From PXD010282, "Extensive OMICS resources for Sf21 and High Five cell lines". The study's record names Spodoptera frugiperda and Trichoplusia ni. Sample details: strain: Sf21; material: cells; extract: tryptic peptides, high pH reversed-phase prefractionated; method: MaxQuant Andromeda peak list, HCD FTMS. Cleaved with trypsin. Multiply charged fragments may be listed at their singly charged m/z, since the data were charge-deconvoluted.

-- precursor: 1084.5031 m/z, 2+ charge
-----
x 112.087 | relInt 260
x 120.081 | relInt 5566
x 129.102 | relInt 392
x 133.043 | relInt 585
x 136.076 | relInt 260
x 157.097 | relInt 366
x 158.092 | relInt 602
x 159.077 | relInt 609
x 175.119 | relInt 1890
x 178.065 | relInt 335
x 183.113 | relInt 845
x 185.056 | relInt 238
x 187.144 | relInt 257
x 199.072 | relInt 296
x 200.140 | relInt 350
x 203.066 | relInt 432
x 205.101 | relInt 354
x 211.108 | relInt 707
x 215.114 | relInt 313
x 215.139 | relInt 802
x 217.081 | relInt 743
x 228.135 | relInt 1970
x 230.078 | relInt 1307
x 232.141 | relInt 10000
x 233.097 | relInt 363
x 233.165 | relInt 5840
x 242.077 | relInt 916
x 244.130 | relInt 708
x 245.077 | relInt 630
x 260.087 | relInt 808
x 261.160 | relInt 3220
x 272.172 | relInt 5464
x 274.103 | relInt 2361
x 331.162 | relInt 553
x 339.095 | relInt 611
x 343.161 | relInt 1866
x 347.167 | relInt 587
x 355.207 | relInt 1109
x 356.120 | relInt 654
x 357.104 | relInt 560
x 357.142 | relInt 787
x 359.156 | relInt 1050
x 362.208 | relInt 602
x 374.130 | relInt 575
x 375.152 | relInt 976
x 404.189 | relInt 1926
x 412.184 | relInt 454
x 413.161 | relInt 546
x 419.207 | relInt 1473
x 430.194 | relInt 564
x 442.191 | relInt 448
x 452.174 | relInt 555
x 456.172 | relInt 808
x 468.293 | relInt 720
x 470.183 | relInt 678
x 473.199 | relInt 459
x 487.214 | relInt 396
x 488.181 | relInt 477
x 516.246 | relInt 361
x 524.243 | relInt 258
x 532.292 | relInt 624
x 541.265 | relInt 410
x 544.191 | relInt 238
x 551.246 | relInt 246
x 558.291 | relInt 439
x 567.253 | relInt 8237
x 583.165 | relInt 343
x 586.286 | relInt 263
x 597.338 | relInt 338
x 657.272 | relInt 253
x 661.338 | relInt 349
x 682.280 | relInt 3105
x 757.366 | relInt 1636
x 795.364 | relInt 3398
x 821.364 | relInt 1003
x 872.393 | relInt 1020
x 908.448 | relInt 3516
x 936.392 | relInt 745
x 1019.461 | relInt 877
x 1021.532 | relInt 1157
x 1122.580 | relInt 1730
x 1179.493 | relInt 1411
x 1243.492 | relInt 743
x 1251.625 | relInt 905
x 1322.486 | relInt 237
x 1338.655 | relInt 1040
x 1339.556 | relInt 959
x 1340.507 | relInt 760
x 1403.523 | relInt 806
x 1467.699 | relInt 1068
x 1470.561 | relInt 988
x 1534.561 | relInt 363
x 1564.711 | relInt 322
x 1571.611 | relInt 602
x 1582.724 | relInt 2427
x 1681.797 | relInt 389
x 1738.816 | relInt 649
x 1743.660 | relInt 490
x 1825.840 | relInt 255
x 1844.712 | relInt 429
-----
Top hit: LNDSGVDESETIILDYGDGR 99%
Modified residues: none
Molecular formula: C90H142N24O38
Protein: Trans-1,2-dihydrobenzene-1,2-diol dehydrogenase (SFRICE_009594, A0A2H1VG95)
Protein positions: 202-221
Measured neutral mass: 2166.992 Da
Peak assignments:
175.119 → y1
232.141 → y2
347.167 → y3
404.189 → y4
567.253 → y5
682.280 → y6
795.364 → y7
908.448 → y8
1021.532 → y9
1122.580 → y10
1251.625 → y11
1338.655 → y12
1467.699 → y13
1582.724 → y14
1681.797 → y15
1738.816 → y16
1825.840 → y17
228.135 → b2
343.161 → b3
430.194 → b4
487.214 → b5
586.286 → b6
158.092 → y1-NH3
215.114 → y2-NH3
1564.711 → y14-H2O
211.108 → b2-NH3
412.184 → b4-H2O
200.140 → a2
558.291 → a6
129.102 → internal GV-CO
157.097 → internal GV
185.056 → internal DS-H2O
187.144 → internal TI-CO
199.072 → internal ES-H2O
203.066 → internal DS
215.139 → internal TI
217.081 → internal ES
230.078 → internal ND
242.077 → internal DSG-H2O
244.130 → internal SGV
245.077 → internal DE
260.087 → internal DSG
359.156 → internal DSGV
374.130 → internal NDSG
112.087 → imm(R-NH3)
136.076 → imm(Y)